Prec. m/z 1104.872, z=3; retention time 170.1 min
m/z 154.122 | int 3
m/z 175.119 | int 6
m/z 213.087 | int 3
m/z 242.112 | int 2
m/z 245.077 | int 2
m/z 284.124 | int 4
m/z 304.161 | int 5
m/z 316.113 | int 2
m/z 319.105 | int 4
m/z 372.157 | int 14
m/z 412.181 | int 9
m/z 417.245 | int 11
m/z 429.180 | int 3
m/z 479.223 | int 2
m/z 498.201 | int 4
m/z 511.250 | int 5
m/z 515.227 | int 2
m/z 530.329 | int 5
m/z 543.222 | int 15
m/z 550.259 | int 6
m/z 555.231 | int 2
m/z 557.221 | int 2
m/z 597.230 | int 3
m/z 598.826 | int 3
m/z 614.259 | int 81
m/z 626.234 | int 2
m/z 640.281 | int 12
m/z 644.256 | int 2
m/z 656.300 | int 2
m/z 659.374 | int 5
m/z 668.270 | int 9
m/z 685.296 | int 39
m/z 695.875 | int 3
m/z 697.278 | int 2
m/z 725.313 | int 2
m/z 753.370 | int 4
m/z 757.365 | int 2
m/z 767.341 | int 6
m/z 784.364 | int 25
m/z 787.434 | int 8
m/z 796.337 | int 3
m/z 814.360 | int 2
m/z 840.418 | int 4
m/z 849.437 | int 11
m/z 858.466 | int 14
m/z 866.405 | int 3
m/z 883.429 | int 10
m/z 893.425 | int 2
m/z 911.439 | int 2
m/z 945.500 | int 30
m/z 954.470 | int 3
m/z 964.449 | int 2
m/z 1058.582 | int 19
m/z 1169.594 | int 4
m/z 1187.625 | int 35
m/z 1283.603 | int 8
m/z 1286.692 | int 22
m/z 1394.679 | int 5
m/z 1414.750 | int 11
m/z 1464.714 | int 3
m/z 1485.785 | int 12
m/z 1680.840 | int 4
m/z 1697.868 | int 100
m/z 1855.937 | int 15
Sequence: (pyro)-QLM(ox)GNAAVVADESTASAPDAQVELSAQEILER - confident
PTMs: cyclisation to pyroglutamate on the N-terminus and oxidation on M3 | Explained intensity: 87% | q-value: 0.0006 | Neutral mass: 3311.594 Da | Stretches of unproven order: Q1-M3, D11-A15, S16-A17, P18-D19
Annotated peaks: 175.119 [y(1)] | 213.087 [PD internal] | 245.077 [DE internal] | 284.124 [APD internal] | 304.161 [y(2)] | 316.113 [ADE internal] | 319.105 [M(ox)GN internal] | 372.157 [b(3)] | 412.181 [PDAQ internal] | 417.245 [y(3)] | 429.180 [b(4)] | 479.223 [b(5)-CH4SO] | 511.250 [PDAQV internal] | 515.227 [a(5)] | 530.329 [y(4)] | 543.222 [b(5)] | 550.259 [b(6)-CH4SO] | 597.230 [b(6)-NH3] | 614.259 [b(6)] | 659.374 [y(5)] | 668.270 [b(7)-NH3] | 685.296 [b(7)] | 767.341 [b(8)-NH3] | 784.364 [b(8)] | 787.434 [y(6)] | 849.437 [y(15)(2+)] | 858.466 [y(7)] | 866.405 [b(9)-NH3] | 883.429 [b(9)] | 945.500 [y(8)] | 954.470 [b(10)] | 1058.582 [y(9)] | 1187.625 [y(10)] | 1286.692 [y(11)] | 1414.750 [y(12)] | 1485.785 [y(13)] | 1680.840 [y(15)-NH3] | 1697.868 [y(15)] | 1855.937 [y(17)]

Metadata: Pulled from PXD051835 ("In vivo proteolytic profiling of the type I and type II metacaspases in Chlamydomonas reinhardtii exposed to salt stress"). Species of origin: Chlamydomonas reinhardtii. Digestion: trypsin. MS instrument: Q Exactive HF.